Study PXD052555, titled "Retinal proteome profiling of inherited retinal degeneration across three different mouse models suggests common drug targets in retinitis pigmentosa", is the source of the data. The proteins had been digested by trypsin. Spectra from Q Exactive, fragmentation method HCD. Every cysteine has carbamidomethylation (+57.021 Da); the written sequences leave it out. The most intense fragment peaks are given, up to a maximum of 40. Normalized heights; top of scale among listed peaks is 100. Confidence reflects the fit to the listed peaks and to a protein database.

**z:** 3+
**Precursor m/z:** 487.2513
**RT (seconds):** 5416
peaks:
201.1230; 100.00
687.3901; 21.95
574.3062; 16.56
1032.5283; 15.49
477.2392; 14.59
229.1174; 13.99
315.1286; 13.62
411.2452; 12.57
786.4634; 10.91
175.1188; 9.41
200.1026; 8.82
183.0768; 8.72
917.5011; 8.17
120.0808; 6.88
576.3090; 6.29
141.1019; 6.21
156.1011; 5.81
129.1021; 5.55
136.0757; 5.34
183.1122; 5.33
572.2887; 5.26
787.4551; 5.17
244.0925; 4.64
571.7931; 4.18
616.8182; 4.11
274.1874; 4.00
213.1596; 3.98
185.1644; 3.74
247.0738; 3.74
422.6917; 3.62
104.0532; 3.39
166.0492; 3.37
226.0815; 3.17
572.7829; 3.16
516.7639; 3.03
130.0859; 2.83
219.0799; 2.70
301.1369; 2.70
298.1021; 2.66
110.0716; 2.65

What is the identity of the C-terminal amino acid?
Arginine [R].

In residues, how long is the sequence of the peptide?
It has 12 residues.

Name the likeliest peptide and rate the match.
DIAQDMVLYHVR - 99%

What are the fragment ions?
{"201.1230": "a2", "687.3901": "y5", "574.3062": "y4", "1032.5283": "y8", "229.1174": "b2", "315.1286": "int(AQD)", "411.2452": "y3", "786.4634": "y6", "175.1188": "y1", "200.1026": "int(AQ)", "917.5011": "y7", "136.0757": "imm. Y", "572.2887": "y9-NH3++", "244.0925": "int(QD)", "571.7931": "y9-H2O++", "274.1874": "y2", "213.1596": "int(VL)", "185.1644": "int(VL-CO)", "247.0738": "int(DM)", "104.0532": "imm. M", "516.7639": "y8++", "219.0799": "int(DM-CO)", "110.0716": "imm. H"}

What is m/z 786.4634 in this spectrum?
m/z 786.4634 is labelled y6, which refers to the last 6 residues (VLYHVR), charge 1+.